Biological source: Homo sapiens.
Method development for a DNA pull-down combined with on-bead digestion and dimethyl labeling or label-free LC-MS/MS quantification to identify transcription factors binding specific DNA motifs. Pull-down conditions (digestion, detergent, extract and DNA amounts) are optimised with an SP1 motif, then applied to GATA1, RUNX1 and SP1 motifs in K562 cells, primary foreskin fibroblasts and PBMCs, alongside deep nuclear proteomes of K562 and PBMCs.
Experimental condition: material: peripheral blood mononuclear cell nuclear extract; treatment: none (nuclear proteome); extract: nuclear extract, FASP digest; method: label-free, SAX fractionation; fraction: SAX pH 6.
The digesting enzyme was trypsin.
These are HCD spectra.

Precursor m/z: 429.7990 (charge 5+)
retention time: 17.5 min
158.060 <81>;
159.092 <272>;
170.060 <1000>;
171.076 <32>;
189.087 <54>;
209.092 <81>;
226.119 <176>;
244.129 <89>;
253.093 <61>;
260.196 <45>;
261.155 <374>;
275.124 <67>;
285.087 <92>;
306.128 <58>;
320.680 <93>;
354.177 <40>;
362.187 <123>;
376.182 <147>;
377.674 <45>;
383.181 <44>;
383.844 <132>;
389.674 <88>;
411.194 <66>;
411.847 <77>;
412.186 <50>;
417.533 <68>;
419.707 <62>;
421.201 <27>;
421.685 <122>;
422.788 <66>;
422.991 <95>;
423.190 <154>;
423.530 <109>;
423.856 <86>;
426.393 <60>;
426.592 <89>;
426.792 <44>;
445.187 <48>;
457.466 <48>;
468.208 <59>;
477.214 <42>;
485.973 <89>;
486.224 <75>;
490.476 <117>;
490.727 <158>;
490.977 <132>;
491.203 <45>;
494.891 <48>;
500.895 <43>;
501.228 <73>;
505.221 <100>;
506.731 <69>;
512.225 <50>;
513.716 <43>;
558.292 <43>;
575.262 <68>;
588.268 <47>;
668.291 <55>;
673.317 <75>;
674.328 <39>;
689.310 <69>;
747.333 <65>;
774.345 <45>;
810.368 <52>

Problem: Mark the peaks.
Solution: y2 = 261.155 | y3 = 376.182 | y4 = 505.221 | y5 = 668.291 | y8(2+) = 506.731 | y9(2+) = 575.262 | y9(3+) = 383.844 | y12(3+) = 500.895 | b10(3+) = 412.186 | y2-NH3 = 244.129 | b7-NH3(2+) = 421.685 | precursor-NH3(5+) = 426.393 | int DHHT = 491.203 | Imm-W = 159.092 | precursor-NH3(5+) M+1 = 426.592 | precursor-NH3(5+) M+2 = 426.792 | y12(3+) M+1 = 501.228

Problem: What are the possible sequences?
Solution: WDTNKVDHHTDKYEN(+0.98)NK (confidence 95%)

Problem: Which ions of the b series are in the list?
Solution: b10.